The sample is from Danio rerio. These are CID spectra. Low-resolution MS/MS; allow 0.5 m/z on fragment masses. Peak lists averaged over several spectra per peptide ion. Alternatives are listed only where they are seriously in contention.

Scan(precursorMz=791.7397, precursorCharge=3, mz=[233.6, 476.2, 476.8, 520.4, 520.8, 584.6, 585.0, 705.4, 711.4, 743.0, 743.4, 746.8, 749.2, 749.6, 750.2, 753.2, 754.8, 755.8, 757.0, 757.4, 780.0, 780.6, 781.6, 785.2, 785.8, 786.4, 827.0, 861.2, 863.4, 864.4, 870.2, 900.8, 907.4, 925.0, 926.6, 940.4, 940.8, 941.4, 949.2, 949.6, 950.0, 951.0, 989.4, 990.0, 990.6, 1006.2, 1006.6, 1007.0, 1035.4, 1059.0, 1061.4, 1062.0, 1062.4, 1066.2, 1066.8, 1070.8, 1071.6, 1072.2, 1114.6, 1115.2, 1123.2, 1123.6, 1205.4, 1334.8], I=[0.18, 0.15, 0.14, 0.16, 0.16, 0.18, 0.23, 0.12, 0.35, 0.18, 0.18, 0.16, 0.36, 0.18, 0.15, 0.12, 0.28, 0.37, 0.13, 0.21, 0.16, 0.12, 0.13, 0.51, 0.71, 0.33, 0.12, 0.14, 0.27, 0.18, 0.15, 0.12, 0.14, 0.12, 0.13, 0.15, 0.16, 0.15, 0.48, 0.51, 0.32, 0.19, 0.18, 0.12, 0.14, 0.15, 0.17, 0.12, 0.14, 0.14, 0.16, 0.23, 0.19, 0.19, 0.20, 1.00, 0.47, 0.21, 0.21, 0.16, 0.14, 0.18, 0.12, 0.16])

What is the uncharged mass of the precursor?
2372.197 Da, obtained as 3 × (m/z − 1.00728).

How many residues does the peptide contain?
The peptide has 19 residues.

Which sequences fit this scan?
KLHQQIDKVDEERYDLESK
Conf.: confident, 99%

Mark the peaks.
1070.8 b17^2; 785.8 precursor-18^3; 949.6 b15^2; 755.8 y12^2; 749.2 y18^3; 711.4 y17^3; 863.4 b7; 585.0 y9^2; 1066.8 y17^2; 864.4 b7 M+1; 520.4 y8^2; 1334.8 b11; 870.2 y14^2; 1006.2 b16^2; 476.2 y4; 1123.2 y18^2